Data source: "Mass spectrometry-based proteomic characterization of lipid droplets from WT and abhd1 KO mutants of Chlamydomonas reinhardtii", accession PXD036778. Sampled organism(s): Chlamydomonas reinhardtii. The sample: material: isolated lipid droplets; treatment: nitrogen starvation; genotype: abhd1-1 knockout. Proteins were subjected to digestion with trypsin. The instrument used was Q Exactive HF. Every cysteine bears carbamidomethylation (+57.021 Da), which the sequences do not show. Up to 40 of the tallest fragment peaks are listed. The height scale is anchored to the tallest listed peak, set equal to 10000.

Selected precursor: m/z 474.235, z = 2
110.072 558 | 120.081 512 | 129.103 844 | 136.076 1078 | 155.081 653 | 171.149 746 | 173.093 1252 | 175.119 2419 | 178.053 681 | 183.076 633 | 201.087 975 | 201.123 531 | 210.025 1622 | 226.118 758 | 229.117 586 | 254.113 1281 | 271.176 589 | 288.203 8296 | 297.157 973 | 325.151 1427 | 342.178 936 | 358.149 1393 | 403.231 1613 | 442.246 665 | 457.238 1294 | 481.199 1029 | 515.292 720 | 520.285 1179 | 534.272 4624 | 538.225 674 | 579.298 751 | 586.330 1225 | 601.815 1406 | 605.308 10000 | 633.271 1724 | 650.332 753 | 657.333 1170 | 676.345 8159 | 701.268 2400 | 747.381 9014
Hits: {"EAAAAMDLR": "99%"}
Molecular formula: C38H66N12O14S; Intensity explained: 67%; Source protein: Alpha-1,3/1,6-mannosyltransferase ALG2 (CHLRE_02g095147v5, A0A2K3E1V4); Position in protein: 311-319; Taxon: Chlamydomonas reinhardtii
Interpreted peaks: a2 at 173.093; y1 at 175.119; b2-H2O at 183.076; b2 at 201.087; int DL-CO at 201.123; int DL at 229.117; b3-H2O at 254.113; y2-NH3 at 271.176; y2 at 288.203; b4-H2O at 325.151; y3 at 403.231; y4 at 534.272; y5 at 605.308; y6 at 676.345; y7 at 747.381